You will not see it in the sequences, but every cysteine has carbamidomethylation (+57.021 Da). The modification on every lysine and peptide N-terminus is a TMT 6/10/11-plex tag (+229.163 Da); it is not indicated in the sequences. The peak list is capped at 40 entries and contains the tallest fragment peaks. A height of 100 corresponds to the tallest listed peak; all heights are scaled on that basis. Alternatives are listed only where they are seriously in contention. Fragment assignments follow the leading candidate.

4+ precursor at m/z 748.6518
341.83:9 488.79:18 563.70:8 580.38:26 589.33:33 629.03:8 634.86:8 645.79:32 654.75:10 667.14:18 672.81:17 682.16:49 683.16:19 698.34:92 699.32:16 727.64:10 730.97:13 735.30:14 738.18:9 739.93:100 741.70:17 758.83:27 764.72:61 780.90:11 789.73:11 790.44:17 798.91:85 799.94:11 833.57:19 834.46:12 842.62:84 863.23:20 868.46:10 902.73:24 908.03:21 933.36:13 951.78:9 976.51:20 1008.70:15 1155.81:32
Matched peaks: y6 682.16, y6(2+) 341.83, y11(2+) 698.34, y12(2+) +S 741.70, y14(2+) +SN 842.62, y15(2+) +M 908.03, y16(2+) +S 951.78, y16(3+) 634.86, y17(2+) +N 1008.70, y17(3+) 672.81, b5 863.23, b6 +I 976.51, b8(2+) +NS 589.33, b15(2+) 933.36, b17(2+) +SK 1155.81, y14-18(2+) 833.57, b12-18(2+) or y13-18(2+) 789.73, y13(2+) or b12(2+) 798.91, y6+i 683.16
Proposed peptide: FEEDIINSMSNSPATSKPPVTLR
ID confidence: very strong
Competing matches: none
Modifications: only the fixed ones; Error: -0.3 ppm; Backbone bonds with an ion: 9 of 22; Precursor neutral mass: 2990.578 Da; Order taken from the database: F1-I5, S10-N11, P13-T15, S16-K17, P18-R23

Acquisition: Sampled organism(s): Mus musculus. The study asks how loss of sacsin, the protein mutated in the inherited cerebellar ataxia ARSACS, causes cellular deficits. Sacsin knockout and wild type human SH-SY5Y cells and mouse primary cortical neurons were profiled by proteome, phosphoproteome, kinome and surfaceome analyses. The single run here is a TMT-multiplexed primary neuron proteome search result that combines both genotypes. Proteins were proteolysed with trypsin. Fragmented by CID. Low-resolution MS/MS; allow 0.5 m/z on fragment masses.